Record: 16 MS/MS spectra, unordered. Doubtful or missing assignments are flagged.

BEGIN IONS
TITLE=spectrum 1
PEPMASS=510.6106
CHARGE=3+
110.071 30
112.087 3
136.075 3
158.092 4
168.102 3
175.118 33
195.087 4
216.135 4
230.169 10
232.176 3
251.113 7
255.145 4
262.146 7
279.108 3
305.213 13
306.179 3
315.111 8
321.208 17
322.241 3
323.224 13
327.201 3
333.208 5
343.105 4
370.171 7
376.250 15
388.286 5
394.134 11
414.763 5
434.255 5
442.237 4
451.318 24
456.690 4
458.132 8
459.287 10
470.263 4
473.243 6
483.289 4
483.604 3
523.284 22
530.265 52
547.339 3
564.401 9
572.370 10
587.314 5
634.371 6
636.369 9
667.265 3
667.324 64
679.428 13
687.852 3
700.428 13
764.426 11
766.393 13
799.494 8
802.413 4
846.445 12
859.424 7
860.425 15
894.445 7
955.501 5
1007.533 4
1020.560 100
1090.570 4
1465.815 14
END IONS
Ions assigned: 175.118 -> y1; 473.243 -> y5; 530.265 -> y6; 667.324 -> y7; 766.393 -> y8; 894.445 -> y9; 1007.533 -> y10; 376.250 -> b1; 523.284 -> b2; 636.369 -> b3; 764.426 -> b4; 158.092 -> y1-NH3; 255.145 -> y2-NH3; 1090.570 -> y11-CH4SO; 459.287 -> b2-CH4SO; 572.370 -> b3-CH4SO; 700.428 -> b4-CH4SO; 799.494 -> b5-CH4SO; 110.071 -> immonium H; 112.087 -> immonium R-NH3; 305.213 -> cleaved tag
First choice: (tmtpro)-AM(ox)LQVHGGSGPR (very strong)

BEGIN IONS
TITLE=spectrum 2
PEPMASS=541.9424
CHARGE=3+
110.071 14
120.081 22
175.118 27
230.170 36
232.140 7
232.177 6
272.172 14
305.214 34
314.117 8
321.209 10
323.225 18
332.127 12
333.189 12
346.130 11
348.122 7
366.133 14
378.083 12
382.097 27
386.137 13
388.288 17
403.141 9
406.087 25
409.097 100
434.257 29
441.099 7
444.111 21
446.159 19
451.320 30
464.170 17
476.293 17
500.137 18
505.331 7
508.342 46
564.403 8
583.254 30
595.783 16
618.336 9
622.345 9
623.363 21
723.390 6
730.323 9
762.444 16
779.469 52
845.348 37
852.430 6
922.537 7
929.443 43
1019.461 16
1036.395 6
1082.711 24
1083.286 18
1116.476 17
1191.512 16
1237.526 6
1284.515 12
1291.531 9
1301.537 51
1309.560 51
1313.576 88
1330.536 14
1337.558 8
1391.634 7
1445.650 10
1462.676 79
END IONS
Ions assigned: 451.320 -> y1; 508.342 -> y2; 623.363 -> y3; 779.469 -> y4; 595.783 -> y7²⁺; 434.257 -> b1; 583.254 -> b2; 730.323 -> b3; 845.348 -> b4; 1116.476 -> b6; 762.444 -> y4-NH3; 120.081 -> immonium F; 305.214 -> cleaved tag
First choice: [+304.2071]-EC[+45.9877]FDRDGK[+304.2071] (strong)

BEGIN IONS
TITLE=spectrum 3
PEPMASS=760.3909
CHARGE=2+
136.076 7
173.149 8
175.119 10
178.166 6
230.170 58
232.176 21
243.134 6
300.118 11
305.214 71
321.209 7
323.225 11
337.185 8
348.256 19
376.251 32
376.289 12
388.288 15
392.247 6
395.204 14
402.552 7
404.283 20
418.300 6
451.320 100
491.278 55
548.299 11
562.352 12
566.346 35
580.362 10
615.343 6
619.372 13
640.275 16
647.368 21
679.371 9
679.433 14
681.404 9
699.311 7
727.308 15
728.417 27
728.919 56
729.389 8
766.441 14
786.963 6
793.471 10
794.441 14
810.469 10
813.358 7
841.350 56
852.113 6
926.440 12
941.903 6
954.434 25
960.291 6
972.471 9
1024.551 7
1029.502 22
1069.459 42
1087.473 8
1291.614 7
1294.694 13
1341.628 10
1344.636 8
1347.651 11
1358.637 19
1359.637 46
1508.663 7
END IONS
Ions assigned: 451.320 -> y1; 566.346 -> y2; 679.433 -> y3; 793.471 -> y4; 1029.502 -> y6; 376.251 -> b1; 491.278 -> b2; 640.275 -> b3; 727.308 -> b4; 841.350 -> b5; 954.434 -> b6; 1069.459 -> b7; 348.256 -> a1; 699.311 -> a4; 813.358 -> a5; 926.440 -> a6; 305.214 -> cleaved tag
First choice: [+304.2071]-ADC[+45.9877]SNIDK[+304.2071] (strong)

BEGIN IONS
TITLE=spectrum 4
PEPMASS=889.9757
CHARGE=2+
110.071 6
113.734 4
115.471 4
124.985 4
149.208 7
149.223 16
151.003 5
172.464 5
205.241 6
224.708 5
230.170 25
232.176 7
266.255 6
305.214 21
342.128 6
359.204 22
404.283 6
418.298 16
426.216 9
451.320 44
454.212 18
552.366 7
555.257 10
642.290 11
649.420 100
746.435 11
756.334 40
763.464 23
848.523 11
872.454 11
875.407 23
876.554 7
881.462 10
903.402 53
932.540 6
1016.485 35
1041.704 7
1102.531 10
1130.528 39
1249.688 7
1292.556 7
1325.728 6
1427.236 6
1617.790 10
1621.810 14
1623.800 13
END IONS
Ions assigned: 451.320 -> y1; 552.366 -> y2; 649.420 -> y3; 763.464 -> y4; 876.554 -> y5; 1325.728 -> y9; 454.212 -> b1; 555.257 -> b2; 642.290 -> b3; 756.334 -> b4; 903.402 -> b5; 1016.485 -> b6; 1130.528 -> b7; 746.435 -> y4-NH3; 426.216 -> a1; 875.407 -> a5; 1102.531 -> a7; 881.462 -> parent-NH3²⁺; 305.214 -> cleaved tag
First choice: [+304.2071]-C[+45.9877]TSNFLNPTK[+304.2071] (strong)

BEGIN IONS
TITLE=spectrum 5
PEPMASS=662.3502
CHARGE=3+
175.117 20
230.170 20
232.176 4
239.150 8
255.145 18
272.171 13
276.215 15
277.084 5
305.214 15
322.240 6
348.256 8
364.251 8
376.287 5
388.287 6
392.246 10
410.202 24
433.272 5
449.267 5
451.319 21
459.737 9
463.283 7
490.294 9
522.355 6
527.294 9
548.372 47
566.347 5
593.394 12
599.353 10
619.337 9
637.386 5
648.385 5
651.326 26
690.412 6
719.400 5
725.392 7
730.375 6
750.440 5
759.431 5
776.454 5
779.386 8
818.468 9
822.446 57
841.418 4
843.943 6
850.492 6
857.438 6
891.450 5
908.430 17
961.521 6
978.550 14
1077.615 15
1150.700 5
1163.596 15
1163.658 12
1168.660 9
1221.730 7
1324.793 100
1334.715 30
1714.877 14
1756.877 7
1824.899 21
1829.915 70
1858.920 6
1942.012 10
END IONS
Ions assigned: 175.117 -> y1; 272.171 -> y2; 527.294 -> y5; 725.392 -> y7; 822.446 -> y8; 978.550 -> y9; 1077.615 -> y10; 1334.715 -> y13; 392.246 -> b1; 449.267 -> b2; 651.326 -> b4; 779.386 -> b6; 908.430 -> b7; 1163.596 -> b9; 857.438 -> b15²⁺; 255.145 -> y2-NH3; 961.521 -> y9-NH3; 364.251 -> a1; 305.214 -> cleaved tag
First choice: (tmtpro)-SGSDAGEVRPPTPASPR (very strong)

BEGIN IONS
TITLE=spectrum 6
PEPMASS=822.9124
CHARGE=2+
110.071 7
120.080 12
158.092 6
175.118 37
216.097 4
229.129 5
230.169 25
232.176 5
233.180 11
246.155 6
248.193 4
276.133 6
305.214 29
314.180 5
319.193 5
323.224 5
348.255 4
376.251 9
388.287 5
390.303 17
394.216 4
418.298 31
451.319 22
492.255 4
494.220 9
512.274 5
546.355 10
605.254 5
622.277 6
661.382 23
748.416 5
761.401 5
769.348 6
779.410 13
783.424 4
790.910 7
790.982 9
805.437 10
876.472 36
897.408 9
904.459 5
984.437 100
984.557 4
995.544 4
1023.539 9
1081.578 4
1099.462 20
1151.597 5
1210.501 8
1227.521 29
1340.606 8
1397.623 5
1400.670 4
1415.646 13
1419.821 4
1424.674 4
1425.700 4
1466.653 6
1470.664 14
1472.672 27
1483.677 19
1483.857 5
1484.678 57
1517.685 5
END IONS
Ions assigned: 175.118 -> y1; 246.155 -> y2; 494.220 -> y4; 622.277 -> y5; 769.348 -> y6; 897.408 -> y8; 984.437 -> y9; 1099.462 -> y10; 1227.521 -> y11; 418.298 -> b1; 546.355 -> b2; 661.382 -> b3; 748.416 -> b4; 805.437 -> b5; 876.472 -> b6; 1023.539 -> b7; 1151.597 -> b8; 158.092 -> y1-NH3; 229.129 -> y2-NH3; 605.254 -> y5-NH3; 1210.501 -> y11-NH3; 390.303 -> a1; 995.544 -> a7; 216.097 -> int SGA; 276.133 -> int FQ; 120.080 -> immonium F; 305.214 -> cleaved tag
First choice: [+304.2071]-LQDSGAFQC[+45.9877]VAR (strong)

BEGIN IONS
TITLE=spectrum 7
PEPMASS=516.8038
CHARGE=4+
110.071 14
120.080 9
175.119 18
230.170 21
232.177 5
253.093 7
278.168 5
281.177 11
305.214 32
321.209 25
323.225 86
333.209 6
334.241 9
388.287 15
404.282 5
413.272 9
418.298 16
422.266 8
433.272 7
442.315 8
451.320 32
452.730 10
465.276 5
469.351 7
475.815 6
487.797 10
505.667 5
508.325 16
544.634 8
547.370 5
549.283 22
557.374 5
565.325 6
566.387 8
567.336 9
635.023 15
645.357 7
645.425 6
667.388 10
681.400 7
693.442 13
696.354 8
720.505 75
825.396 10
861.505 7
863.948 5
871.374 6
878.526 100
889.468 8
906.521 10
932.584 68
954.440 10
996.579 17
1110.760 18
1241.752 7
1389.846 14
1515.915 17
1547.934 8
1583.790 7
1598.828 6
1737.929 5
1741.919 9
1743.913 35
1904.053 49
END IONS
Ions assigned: 451.320 -> y1; 442.315 -> y2²⁺; 1110.760 -> y4; 1515.915 -> y7; 549.283 -> b2; 696.354 -> b3; 825.396 -> b4; 954.440 -> b5; 547.370 -> y4-NH3²⁺; 120.080 -> immonium F; 305.214 -> cleaved tag
First choice: (tmtpro)-EDFEEARK(tmtpro)K(tmtpro) (strong)

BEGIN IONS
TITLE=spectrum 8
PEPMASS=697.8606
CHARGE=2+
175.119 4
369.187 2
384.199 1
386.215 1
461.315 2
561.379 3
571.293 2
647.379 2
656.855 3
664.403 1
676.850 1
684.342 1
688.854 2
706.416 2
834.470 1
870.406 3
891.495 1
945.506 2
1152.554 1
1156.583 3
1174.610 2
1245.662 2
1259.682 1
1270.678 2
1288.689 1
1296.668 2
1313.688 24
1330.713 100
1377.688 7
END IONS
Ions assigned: 175.119 -> y1; 386.215 -> y3; 461.315 -> b1; 647.379 -> b3; 369.187 -> y3-NH3; 684.342 -> y6-CH4SO; 870.406 -> y8-CH4SO; 945.506 -> b6-CH4SO; 688.854 -> parent-H2O²⁺
First choice: (tmtpro)-RGESM(ox)QPNR (strong)

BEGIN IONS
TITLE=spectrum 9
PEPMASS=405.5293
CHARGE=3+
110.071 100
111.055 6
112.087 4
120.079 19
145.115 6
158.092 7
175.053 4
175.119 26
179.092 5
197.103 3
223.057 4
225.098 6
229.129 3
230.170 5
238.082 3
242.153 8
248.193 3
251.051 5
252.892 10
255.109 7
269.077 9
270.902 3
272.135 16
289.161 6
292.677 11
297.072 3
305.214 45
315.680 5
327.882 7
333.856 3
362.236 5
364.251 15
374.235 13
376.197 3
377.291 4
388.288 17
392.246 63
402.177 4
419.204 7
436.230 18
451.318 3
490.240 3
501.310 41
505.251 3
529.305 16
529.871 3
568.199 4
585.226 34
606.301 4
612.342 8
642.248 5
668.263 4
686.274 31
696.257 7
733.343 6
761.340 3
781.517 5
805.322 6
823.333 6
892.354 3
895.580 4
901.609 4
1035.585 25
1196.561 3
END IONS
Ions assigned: 175.119 -> y1; 289.161 -> y2; 436.230 -> y3; 585.226 -> y4; 686.274 -> y5; 823.333 -> y6; 392.246 -> b1; 529.305 -> b2; 315.680 -> b3²⁺; 158.092 -> y1-NH3; 272.135 -> y2-NH3; 419.204 -> y3-NH3; 568.199 -> y4-NH3; 668.263 -> y5-H2O; 805.322 -> y6-H2O; 612.342 -> b3-H2O; 761.340 -> b4-H2O; 364.251 -> a1; 501.310 -> a2; 223.057 -> int TC[+45.9877]-CO; 251.051 -> int TC[+45.9877]; 269.077 -> int C[+45.9877]F-CO; 297.072 -> int C[+45.9877]F; 110.071 -> immonium H; 112.087 -> immonium R-NH3; 120.079 -> immonium F; 305.214 -> cleaved tag
First choice: [+304.2071]-SHTC[+45.9877]FNR (strong)

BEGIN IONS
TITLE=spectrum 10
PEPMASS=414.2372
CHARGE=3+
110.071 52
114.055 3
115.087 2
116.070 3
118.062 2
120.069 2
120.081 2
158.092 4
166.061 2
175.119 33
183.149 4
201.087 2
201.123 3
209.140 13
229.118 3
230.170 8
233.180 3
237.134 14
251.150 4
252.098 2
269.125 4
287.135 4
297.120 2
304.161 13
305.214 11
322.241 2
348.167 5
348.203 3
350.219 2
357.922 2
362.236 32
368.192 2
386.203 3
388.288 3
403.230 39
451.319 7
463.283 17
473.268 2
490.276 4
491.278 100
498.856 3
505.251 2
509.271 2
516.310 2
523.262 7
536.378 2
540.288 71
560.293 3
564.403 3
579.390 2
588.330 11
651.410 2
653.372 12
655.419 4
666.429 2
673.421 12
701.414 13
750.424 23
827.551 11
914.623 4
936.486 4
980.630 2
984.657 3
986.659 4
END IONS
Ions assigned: 175.119 -> y1; 304.161 -> y2; 403.230 -> y3; 540.288 -> y4; 653.372 -> y5; 750.424 -> y6; 362.236 -> b1; 491.278 -> b2; 588.330 -> b3; 701.414 -> b4; 158.092 -> y1-NH3; 287.135 -> y2-NH3; 386.203 -> y3-NH3; 523.262 -> y4-NH3; 473.268 -> b2-H2O; 463.283 -> a2; 673.421 -> a4; 201.123 -> int VE-CO; 209.140 -> int HV-CO; 229.118 -> int VE; 237.134 -> int HV; 251.150 -> int LH; 348.203 -> int PLH; 350.219 -> int LHV; 110.071 -> immonium H; 305.214 -> cleaved tag
First choice: (tmtpro)-GEPLHVER (very strong)

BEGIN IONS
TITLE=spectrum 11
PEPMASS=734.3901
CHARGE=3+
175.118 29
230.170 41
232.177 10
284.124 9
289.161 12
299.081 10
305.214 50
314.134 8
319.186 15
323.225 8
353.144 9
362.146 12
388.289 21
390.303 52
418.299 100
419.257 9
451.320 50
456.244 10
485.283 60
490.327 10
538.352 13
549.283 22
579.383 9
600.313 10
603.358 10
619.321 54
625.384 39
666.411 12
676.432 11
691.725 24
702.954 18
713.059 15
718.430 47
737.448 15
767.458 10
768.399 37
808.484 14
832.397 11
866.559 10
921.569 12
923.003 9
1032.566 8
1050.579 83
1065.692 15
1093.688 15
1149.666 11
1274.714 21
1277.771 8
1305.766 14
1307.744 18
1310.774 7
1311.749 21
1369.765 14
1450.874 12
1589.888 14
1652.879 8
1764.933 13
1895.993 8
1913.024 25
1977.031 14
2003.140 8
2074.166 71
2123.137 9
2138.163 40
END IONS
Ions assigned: 175.118 -> y1; 289.161 -> y2; 549.283 -> y4; 832.397 -> y7; 866.559 -> b2; 490.327 -> b3²⁺; 1093.688 -> b4; 1369.765 -> b6; 1652.879 -> b9; 1913.024 -> b11; 485.283 -> y4-CH4SO; 600.313 -> y5-CH4SO; 768.399 -> y7-CH4SO; 1305.766 -> b6-CH4SO; 1895.993 -> b11-NH3; 1065.692 -> a4; 713.059 -> parent-CH4SO³⁺; 305.214 -> cleaved tag
First choice: (tmtpro)-K(tmtpro)ELNM(ox)EPADLM(ox)NR (strong)

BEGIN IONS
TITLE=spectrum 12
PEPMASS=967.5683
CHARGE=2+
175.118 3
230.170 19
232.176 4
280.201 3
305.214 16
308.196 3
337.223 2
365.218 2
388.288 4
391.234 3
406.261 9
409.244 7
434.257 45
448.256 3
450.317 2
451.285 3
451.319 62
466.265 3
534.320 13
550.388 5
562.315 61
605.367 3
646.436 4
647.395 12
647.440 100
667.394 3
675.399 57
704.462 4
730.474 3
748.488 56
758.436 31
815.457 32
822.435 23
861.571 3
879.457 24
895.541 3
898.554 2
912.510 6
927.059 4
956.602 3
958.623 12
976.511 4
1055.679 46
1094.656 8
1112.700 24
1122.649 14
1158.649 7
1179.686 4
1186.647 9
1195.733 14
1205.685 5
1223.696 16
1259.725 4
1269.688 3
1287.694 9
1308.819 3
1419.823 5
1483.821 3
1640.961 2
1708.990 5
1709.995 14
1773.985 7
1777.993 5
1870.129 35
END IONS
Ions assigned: 451.319 -> y1; 550.388 -> y2; 647.440 -> y3; 748.488 -> y4; 861.571 -> y5; 958.623 -> y6; 1055.679 -> y7; 1112.700 -> y8; 1259.725 -> y9; 434.257 -> b1; 562.315 -> b2; 675.399 -> b3; 822.435 -> b4; 879.457 -> b5; 976.511 -> b6; 1186.647 -> b8; 1287.694 -> b9; 1483.821 -> b11; 730.474 -> y4-H2O; 1195.733 -> y9-CH4SO; 1308.819 -> y10-CH4SO; 758.436 -> b4-CH4SO; 815.457 -> b5-CH4SO; 912.510 -> b6-CH4SO; 1122.649 -> b8-CH4SO; 1223.696 -> b9-CH4SO; 1269.688 -> b9-H2O; 1419.823 -> b11-CH4SO; 406.261 -> a1; 534.320 -> a2; 1158.649 -> a8; 308.196 -> int PPI; 365.218 -> int GPPI; 409.244 -> int PPIT; 605.367 -> int PPITPV; 305.214 -> cleaved tag
First choice: (tmtpro)-EQIM(ox)GPPITPVK(tmtpro) (very strong)

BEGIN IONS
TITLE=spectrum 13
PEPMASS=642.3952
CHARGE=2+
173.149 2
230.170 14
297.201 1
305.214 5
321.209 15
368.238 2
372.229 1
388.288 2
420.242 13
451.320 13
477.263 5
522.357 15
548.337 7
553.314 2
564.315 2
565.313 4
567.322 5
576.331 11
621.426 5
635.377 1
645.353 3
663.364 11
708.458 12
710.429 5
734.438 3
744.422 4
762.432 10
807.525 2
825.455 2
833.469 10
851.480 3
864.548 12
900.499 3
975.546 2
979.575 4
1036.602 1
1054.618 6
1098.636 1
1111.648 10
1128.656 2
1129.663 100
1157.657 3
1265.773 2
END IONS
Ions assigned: 451.320 -> y1; 522.357 -> y2; 621.426 -> y3; 708.458 -> y4; 807.525 -> y5; 864.548 -> y6; 420.242 -> b1; 477.263 -> b2; 576.331 -> b3; 663.364 -> b4; 762.432 -> b5; 833.469 -> b6; 645.353 -> b4-H2O; 744.422 -> b5-H2O; 548.337 -> a3; 734.438 -> a5; 305.214 -> cleaved tag
First choice: (tmtpro)-DGVSVAK(tmtpro) (moderate); or (tmtpro)-DGVSAVK(tmtpro) (very weak)
The peaks leave doubt about the order of one residue pair.

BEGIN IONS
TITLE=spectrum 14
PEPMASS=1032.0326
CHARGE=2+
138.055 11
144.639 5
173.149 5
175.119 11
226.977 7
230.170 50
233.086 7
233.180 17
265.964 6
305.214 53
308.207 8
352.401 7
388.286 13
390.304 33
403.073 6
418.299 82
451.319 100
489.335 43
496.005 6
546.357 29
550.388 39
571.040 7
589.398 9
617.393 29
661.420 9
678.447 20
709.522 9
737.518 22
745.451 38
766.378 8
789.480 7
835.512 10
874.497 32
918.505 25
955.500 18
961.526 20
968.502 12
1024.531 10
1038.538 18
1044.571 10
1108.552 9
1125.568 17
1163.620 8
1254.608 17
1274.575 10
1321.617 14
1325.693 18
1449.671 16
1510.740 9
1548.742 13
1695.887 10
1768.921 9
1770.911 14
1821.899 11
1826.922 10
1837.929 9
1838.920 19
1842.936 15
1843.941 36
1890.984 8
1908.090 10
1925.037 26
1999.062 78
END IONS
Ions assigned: 451.319 -> y1; 550.388 -> y2; 678.447 -> y3; 955.500 -> y5; 418.299 -> b1; 489.335 -> b2; 546.357 -> b3; 617.393 -> b4; 745.451 -> b5; 874.497 -> b6; 961.526 -> b7; 1108.552 -> b8; 661.420 -> y3-NH3; 789.480 -> y4-NH3; 1038.538 -> y6-CH4SO; 1125.568 -> y7-CH4SO; 1254.608 -> y8-CH4SO; 1321.617 -> b10-CH4SO; 1449.671 -> b11-CH4SO; 1548.742 -> b12-CH4SO; 390.304 -> a1; 589.398 -> a4; 305.214 -> cleaved tag
First choice: [+304.2071]-LAGAQESM[+15.9949]C[+45.9877]QQVK[+304.2071] (strong)

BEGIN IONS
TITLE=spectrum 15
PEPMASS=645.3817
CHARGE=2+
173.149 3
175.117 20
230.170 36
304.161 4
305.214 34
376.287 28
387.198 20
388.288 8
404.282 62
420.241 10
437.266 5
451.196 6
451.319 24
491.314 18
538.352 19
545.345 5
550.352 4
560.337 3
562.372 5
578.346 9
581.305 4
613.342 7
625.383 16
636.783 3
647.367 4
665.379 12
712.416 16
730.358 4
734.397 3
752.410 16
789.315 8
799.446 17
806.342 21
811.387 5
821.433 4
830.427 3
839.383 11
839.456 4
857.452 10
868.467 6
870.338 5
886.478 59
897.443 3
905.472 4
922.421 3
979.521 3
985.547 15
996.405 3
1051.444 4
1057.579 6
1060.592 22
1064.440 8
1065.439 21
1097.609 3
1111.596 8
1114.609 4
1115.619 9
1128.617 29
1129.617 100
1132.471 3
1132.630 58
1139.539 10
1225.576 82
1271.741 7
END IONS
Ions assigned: 451.319 -> y1; 538.352 -> y2; 625.383 -> y3; 712.416 -> y4; 799.446 -> y5; 886.478 -> y6; 404.282 -> b1; 491.314 -> b2; 578.346 -> b3; 665.379 -> b4; 752.410 -> b5; 868.467 -> y6-H2O; 560.337 -> b3-H2O; 647.367 -> b4-H2O; 734.397 -> b5-H2O; 821.433 -> b6-H2O; 376.287 -> a1; 550.352 -> a3; 305.214 -> cleaved tag
First choice: (tmtpro)-VSSSSSK(tmtpro) (very strong)

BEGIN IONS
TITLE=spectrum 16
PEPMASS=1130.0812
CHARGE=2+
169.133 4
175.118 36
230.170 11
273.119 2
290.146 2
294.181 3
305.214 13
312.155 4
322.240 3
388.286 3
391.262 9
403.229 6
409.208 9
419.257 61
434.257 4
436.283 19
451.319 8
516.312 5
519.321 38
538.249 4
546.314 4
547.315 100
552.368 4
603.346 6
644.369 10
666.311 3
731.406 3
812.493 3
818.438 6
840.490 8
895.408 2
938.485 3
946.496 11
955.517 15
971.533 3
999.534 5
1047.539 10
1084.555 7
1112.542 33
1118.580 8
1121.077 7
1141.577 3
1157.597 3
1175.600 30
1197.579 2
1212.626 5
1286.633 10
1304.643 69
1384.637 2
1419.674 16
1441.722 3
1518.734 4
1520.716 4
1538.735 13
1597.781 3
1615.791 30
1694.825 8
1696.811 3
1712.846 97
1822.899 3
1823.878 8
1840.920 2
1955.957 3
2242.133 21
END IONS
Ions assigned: 175.118 -> y1; 290.146 -> y2; 403.229 -> y3; 516.312 -> y4; 603.346 -> y5; 731.406 -> y6; 818.438 -> y7; 946.496 -> y9; 1047.539 -> y10; 1118.580 -> y11; 1175.600 -> y12; 1304.643 -> y13; 1419.674 -> y14; 1518.734 -> y15; 1615.791 -> y16; 1712.846 -> y17; 419.257 -> b1; 547.315 -> b2; 644.369 -> b3; 840.490 -> b5; 955.517 -> b6; 1084.555 -> b7; 1141.577 -> b8; 1212.626 -> b9; 1441.722 -> b12; 273.119 -> y2-NH3; 1157.597 -> y12-H2O; 1286.633 -> y13-H2O; 1597.781 -> y16-H2O; 1694.825 -> y17-H2O; 1822.899 -> y18-H2O; 1823.878 -> y18-NH3; 938.485 -> b6-NH3; 391.262 -> a1; 519.321 -> a2; 812.493 -> a5; 1121.077 -> parent-H2O²⁺; 294.181 -> int PPV; 312.155 -> int PVD; 409.208 -> int PPVD; 538.249 -> int PPVDE; 305.214 -> cleaved tag
First choice: (tmtpro)-NQPPVDEGATGASQSLLDR (very strong)

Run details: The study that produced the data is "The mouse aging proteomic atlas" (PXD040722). Source organism: Mus musculus. Protease: trypsin. Spectrometer: Orbitrap Fusion Lumos.